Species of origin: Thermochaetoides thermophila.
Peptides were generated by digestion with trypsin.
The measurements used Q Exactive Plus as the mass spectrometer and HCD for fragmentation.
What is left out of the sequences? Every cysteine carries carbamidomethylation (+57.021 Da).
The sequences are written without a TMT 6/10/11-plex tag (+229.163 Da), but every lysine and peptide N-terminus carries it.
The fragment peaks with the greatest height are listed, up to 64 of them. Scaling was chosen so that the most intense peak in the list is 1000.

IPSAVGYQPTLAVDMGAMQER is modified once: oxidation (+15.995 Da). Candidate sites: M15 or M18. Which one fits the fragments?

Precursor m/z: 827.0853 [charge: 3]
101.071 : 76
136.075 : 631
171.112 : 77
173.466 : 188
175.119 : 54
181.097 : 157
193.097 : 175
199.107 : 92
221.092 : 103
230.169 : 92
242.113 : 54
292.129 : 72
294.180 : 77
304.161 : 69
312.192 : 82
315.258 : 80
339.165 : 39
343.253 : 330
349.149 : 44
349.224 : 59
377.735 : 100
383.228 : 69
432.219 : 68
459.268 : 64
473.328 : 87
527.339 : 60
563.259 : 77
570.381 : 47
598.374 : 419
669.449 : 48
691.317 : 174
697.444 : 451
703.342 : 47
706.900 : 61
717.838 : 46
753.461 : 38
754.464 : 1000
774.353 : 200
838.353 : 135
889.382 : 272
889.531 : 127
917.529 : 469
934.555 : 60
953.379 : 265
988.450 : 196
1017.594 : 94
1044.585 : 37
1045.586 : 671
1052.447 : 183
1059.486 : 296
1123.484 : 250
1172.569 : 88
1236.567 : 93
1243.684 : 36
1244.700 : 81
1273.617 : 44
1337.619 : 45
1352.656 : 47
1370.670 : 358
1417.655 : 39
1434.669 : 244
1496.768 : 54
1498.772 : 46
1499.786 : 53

The peptide is IPSAVGYQPTLAVDM(ox)GAMQER, with the modification on M15. Judged by y4 at 563.259 and y6 at 691.317, the fit is to M15 and not to M18.

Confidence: 99%
Identified fragments: 754.464 -> b6; 1045.586 -> b8; 136.075 -> imm Y; 917.529 -> b7; 697.444 -> b5; 598.374 -> b4; 1370.670 -> y13-CH4SO; 343.253 -> b1; 1059.486 -> y10-CH4SO; 889.382 -> y8-CH4SO; 953.379 -> y8; 1123.484 -> y10; 1434.669 -> y13; 774.353 -> y7-CH4SO; 988.450 -> y9-CH4SO; 1052.447 -> y9; 193.097 -> internal-GY-CO; 691.317 -> y6; 181.097 -> internal-PT-H2O; 838.353 -> y7; 889.531 -> a7; 221.092 -> internal-GY; 1017.594 -> a8; 1236.567 -> y11; 230.169 -> intact tag; 199.107 -> internal-PT; 1172.569 -> y11-CH4SO; 312.192 -> internal-PTL; 315.258 -> a1; 563.259 -> y4; 294.180 -> internal-PTL-H2O; 171.112 -> internal-AV; 101.071 -> imm Q; 292.129 -> internal-YQ; 304.161 -> y2; 383.228 -> internal-PTLA; 432.219 -> y3; 527.339 -> b3; 175.119 -> y1; 669.449 -> a5; 570.381 -> a4; 717.838 -> y13²⁺; 1337.619 -> y12; 349.149 -> internal-GYQ; 1273.617 -> y12-CH4SO; 1243.684 -> b10